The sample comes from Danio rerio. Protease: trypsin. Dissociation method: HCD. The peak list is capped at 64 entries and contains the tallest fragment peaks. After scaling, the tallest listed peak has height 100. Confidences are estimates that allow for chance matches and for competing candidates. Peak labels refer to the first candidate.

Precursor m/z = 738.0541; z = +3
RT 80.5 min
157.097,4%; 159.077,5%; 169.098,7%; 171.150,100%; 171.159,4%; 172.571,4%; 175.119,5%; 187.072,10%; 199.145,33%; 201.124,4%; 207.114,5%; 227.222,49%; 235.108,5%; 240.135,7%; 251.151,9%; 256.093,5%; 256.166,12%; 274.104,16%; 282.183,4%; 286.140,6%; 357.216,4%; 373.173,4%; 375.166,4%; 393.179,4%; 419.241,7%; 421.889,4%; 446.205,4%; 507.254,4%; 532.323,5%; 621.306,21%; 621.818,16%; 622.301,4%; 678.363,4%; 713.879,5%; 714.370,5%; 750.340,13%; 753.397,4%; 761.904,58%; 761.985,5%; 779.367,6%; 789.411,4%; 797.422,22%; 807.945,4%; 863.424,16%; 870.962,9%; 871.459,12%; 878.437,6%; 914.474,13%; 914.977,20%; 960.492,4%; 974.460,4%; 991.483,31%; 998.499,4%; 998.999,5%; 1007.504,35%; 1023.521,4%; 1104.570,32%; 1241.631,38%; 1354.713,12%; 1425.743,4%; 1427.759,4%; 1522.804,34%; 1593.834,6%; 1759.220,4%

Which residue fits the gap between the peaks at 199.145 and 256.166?
Difference 57.021, in line with glycine (G) (residue mass 57.021).

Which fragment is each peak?
- 175.12: y1 +R
- 507.25: y5
- 750.34: y7 +EN
- 863.42: y8 +L
- 991.48: y9 +Q
- 1104.57: y10 +L
- 1241.63: y11 +H
- 1354.71: y12 +L
- 1425.74: y13 +A
- 1522.80: y14 +P
- 761.90: y14 2+
- 1593.83: y15 +A
- 797.42: y15 2+
- 870.96: y16 2+ +F
- 914.47: y17 2+ +S
- 1007.50: y19 2+ +GE
- 199.15: b2 +VV
- 256.17: b3 +G
- 974.46: y9-NH3
- 753.40: y14-NH3 2+
- 998.50: y19-H2O 2+
- 999.00: y19-NH3 2+
- 171.15: a2
- 157.10: VG internal
- 159.08: TG internal
- 169.10: AP internal
- 187.07: GE internal
- 207.11: SF-CO internal
- 235.11: SF internal
- 240.14: APA internal
- 251.15: LH internal
- 256.09: GES-H2O internal
- 274.10: GES internal
- 282.18: PAL internal
- 286.14: VGE internal
- 373.17: VGES internal
- 419.24: PALH internal
- 532.32: PALHL internal
- 871.46: y16 2+ isotope
- 914.98: y17 2+ isotope

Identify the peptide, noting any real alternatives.
VVGESFAPALHLQLENSTGSR (99%)

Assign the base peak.
m/z 171.150, ion a2, the first 2 residues (VV), charge 1+, minus CO.

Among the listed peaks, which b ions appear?
b2 and b3.

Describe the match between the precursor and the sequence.
The deviation from the calculated m/z of 738.0501 is +5.5 ppm.

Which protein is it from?
Serine palmitoyltransferase 1 (sptlc1, Q502G6), residues 384 to 404.